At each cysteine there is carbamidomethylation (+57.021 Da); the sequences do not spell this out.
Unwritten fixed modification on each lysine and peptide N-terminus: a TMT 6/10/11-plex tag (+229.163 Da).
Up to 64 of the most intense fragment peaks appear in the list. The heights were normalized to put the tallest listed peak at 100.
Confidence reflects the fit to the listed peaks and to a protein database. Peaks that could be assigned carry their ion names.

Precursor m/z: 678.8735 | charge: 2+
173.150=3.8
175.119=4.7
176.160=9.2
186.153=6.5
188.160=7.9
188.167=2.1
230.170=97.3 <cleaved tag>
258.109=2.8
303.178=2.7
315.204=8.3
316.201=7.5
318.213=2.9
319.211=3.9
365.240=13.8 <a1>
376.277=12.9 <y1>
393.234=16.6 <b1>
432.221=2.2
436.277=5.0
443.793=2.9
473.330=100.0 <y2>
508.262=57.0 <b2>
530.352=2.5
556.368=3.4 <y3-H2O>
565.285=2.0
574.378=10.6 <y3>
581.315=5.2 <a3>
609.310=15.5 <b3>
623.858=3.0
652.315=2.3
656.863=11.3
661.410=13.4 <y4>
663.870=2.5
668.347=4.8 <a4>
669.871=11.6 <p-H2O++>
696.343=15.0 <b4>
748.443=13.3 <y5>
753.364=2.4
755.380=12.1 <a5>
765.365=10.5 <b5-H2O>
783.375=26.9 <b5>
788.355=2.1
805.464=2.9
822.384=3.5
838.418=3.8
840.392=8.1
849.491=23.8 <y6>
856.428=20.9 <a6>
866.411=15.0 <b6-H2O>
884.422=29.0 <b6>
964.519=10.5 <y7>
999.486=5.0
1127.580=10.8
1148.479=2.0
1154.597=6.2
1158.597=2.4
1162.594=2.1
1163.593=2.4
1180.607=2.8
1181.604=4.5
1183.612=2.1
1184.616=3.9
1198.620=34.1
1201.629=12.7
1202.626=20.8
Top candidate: YDTSSTPK
Conf.: secure
Precursor mass error: -1.0 ppm
Bonds covered: 7 of 7
Protein match: glutaminase (Gls, Q1RL13)
Residues: 86-93
Neutral mass: 1355.732 Da
Cleavage: one end was not made by the enzyme
Stretches of unproven order: none

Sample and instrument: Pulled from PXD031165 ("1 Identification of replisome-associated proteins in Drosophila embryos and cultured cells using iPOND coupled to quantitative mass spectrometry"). The sample was prepared from Drosophila melanogaster. Experimental condition: extract: iPOND streptavidin pull-down of EdU-labelled nascent chromatin; multiplexed conditions: EdU pulse and thymidine chase replicates. Proteolysis was carried out with trypsin. Precursors were fragmented using HCD.